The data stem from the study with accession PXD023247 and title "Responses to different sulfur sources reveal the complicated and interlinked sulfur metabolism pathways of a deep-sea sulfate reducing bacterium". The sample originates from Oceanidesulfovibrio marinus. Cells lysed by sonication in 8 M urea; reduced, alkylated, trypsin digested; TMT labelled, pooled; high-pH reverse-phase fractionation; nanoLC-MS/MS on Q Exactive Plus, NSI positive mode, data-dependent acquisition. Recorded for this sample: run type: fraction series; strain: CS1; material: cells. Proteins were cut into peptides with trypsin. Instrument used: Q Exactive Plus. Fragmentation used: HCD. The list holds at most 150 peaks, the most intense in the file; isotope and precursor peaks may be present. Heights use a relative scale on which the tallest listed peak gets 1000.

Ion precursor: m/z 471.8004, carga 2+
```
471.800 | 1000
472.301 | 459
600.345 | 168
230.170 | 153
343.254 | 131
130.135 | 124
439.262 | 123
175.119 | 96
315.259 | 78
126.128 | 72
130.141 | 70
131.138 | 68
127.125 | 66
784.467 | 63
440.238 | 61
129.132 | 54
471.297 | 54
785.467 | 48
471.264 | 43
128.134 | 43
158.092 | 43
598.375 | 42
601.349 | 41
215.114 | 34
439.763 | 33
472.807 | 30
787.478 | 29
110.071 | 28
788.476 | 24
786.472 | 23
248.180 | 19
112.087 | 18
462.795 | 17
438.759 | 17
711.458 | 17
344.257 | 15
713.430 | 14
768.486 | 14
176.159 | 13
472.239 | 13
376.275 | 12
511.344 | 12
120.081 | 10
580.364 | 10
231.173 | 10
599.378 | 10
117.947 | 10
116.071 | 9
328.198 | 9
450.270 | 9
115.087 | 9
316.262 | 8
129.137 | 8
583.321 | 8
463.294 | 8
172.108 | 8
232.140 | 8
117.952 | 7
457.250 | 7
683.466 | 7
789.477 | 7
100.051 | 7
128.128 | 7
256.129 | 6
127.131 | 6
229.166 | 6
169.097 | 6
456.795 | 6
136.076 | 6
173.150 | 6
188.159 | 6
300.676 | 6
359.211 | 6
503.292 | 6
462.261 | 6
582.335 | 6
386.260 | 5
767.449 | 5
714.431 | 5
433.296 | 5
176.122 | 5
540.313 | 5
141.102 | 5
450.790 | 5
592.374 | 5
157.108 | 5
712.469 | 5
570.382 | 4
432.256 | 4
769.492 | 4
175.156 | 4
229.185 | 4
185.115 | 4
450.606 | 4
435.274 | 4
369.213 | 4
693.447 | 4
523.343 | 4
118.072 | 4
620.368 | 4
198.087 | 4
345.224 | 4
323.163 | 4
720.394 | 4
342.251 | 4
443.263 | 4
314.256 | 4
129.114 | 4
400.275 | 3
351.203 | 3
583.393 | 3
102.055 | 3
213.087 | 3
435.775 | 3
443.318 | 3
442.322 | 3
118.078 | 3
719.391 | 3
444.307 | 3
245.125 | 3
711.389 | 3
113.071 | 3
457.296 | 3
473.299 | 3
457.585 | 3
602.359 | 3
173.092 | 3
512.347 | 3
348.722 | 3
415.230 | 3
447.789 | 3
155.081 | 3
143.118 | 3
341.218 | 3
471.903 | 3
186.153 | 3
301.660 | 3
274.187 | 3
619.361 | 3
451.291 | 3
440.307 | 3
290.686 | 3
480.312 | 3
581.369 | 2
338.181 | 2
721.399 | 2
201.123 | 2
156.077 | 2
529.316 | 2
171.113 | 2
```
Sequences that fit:
  [+229.1629]-LPASLGR | 0.99
Mods: a TMT 6/10/11-plex tag on the N-terminus; Chemical formula: C39[13C]4H76N11[15N]O11; Calculated mass: 941.5861 Da; Error: +0.2 ppm; Matched intensity: 76%; Bonds covered: 6 of 6; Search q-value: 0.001; Protein match: dTDP-4-dehydrorhamnose reductase (rfbD, A0A6P1ZIN2); Location: 89-95; Taxon: Oceanidesulfovibrio marinus; Observed mass: 941.586 Da
Ions assigned:
175.119: y1
232.140: y2
345.224: y3
432.256: y4
503.292: y5
600.345: y6
300.676: y6 2+
343.254: b1
440.307: b2
511.344: b3
598.375: b4
711.458: b5
768.486: b6
157.108: y1-H2O
158.092: y1-NH3
215.114: y2-NH3
328.198: y3-NH3
415.230: y4-NH3
582.335: y6-H2O
583.321: y6-NH3
580.364: b4-H2O
693.447: b5-H2O
315.259: a1
570.382: a4
683.466: a5
462.795: prec-H2O 2+
471.800: prec 2+
141.102: internal PA-CO
143.118: internal LG-CO
169.097: internal PA
171.113: internal LG
201.123: internal SL
256.129: internal PAS
369.213: internal PASL
112.087: R-NH3 immonium
129.114: R immonium
230.170: whole tag
126.128: tag reporter
127.125: tag reporter
127.131: tag reporter
128.128: tag reporter
128.134: tag reporter
129.132: tag reporter
129.137: tag reporter
130.135: tag reporter
130.141: tag reporter
131.138: tag reporter
176.122: y1 M+1
231.173: whole tag M+1
316.262: a1 M+1
344.257: b1 M+1
463.294: prec-H2O 2+ M+1
472.301: prec 2+ M+1
472.807: prec 2+ M+2
512.347: b3 M+1
581.369: b4-H2O M+1
599.378: b4 M+1
601.349: y6 M+1
769.492: b6 M+1